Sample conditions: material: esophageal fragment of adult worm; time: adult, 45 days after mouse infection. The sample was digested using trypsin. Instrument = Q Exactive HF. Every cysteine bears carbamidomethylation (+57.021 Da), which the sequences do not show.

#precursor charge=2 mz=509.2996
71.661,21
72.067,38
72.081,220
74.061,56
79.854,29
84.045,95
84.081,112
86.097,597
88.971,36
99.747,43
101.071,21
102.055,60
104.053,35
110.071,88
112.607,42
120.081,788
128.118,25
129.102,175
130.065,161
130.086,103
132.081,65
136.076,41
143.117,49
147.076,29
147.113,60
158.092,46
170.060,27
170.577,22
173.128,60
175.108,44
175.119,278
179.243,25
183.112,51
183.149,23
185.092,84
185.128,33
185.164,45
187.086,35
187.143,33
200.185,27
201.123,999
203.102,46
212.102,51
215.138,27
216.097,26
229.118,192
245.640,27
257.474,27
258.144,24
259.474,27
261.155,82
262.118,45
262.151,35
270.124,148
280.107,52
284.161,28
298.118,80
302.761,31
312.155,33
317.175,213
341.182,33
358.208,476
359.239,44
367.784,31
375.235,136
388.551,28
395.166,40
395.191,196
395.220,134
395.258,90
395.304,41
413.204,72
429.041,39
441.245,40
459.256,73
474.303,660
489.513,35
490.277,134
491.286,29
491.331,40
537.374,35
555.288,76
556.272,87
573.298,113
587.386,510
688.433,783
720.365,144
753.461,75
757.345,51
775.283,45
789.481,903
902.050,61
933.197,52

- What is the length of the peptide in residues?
  9 residues long.

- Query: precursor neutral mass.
  Applying (m/z − 1.00728) × 2 yields 1016.585 Da.

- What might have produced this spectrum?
  - DLTTIVLSR (99%)

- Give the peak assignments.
  y1 +R = 175.119; y2 +S = 262.151; y3 +L = 375.235; y4 +V = 474.303; y5 +I = 587.386; y6 +T = 688.433; y7 +T = 789.481; b2 +DL = 229.118; y1-NH3 = 158.092; y3-NH3 = 358.208; b3-H2O = 312.155; b4-H2O = 413.204; a2 = 201.123; int(TT-CO) = 175.108; int(TT-H2O) = 185.092; int(LT-CO) = 187.143; int(TT) = 203.102; int(LT) = 215.138; imm. V = 72.081; imm. T = 74.061; imm. L/I = 86.097

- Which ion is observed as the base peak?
  mz=201.123; ion=a2; description=the first 2 residues (DL), charge 1+, minus CO

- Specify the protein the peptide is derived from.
  AP complex subunit sigma (A0A3Q0KGM0), residues 34 to 42.

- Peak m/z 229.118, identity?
  The peak at m/z 229.118 is b2: the first 2 residues (DL), charge 1+.